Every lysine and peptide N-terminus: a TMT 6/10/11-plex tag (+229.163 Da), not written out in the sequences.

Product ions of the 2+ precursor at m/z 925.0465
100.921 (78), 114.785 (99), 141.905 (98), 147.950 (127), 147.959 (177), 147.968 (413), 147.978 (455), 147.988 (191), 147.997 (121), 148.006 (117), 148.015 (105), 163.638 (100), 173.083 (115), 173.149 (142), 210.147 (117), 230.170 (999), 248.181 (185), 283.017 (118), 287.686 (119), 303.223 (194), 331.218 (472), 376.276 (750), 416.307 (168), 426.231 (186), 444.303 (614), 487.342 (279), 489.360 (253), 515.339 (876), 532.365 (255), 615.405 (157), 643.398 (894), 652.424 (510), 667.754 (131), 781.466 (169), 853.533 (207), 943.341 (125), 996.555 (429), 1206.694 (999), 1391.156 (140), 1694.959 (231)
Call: TLAQPISQEYLK (99%)
Formula: C79[13C]8H143N17[15N]2O24
Calculated mass: 1848.0762 Da
Error: +1.2 ppm
Intensity explained: 68%
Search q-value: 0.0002
From protein: Conserved oligomeric Golgi complex subunit 1 (COG1, A0A8C0Q4A8)
Residues: 373-384
Measured neutral mass: 1848.078 Da
Peaks accounted for: {"376.276": "y1 +K", "489.360": "y2 +L", "652.424": "y3 +Y", "781.466": "y4 +E", "996.555": "y6 +SQ", "1206.694": "y8 +PI", "331.218": "b1 +T", "444.303": "b2 +L", "515.339": "b3 +A", "643.398": "b4 +Q", "853.533": "b6 +PI", "303.223": "a1", "416.307": "a2", "487.342": "a3", "615.405": "a4", "426.231": "internal QPIS", "230.170": "tag ion"}

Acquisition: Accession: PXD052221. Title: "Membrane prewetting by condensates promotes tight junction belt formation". The sample material stems from Canis lupus familiaris. Enzyme: trypsin. The instrument was Orbitrap Fusion Lumos.